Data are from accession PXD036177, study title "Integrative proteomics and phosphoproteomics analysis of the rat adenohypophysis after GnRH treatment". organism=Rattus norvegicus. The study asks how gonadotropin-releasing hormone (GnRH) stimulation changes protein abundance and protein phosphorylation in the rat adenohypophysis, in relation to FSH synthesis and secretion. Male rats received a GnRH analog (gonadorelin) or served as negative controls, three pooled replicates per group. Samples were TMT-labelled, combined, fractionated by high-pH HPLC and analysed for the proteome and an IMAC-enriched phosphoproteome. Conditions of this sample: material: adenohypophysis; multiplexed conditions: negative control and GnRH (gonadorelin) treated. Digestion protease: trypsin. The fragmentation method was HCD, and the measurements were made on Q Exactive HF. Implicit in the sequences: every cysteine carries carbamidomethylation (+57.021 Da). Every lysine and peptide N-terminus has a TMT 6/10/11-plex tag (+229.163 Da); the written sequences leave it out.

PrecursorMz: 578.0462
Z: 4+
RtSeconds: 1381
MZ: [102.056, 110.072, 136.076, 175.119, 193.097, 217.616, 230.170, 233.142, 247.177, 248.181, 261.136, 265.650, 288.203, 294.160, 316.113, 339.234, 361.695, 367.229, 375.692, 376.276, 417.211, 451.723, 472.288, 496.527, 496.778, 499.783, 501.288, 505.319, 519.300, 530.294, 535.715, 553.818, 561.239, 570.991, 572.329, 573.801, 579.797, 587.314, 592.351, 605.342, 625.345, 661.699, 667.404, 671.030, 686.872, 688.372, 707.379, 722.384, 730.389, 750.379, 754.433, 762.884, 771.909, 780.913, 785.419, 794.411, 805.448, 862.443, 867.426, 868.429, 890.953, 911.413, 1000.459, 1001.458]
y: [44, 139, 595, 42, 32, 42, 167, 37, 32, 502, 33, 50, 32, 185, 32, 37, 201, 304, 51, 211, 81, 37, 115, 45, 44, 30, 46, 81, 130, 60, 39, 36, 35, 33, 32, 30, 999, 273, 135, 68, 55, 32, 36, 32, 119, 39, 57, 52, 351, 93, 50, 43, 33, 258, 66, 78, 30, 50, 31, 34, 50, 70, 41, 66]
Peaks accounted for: 102.056 immonium E; 110.072 immonium H; 175.119 y1; 230.170 tag ion; 288.203 y2; 472.288 y4; 501.288 b3-18; 519.300 b3; 688.372 y6; 762.884 b13^2+; 785.419 y7
Matches:
1) TTSPATDAGHVQEPSEPSLR [probable]
Formula: C94[13C]4H158N27[15N]O36; Error: +2.5 ppm; Explained intensity: 13%; Bonds covered: 6 of 19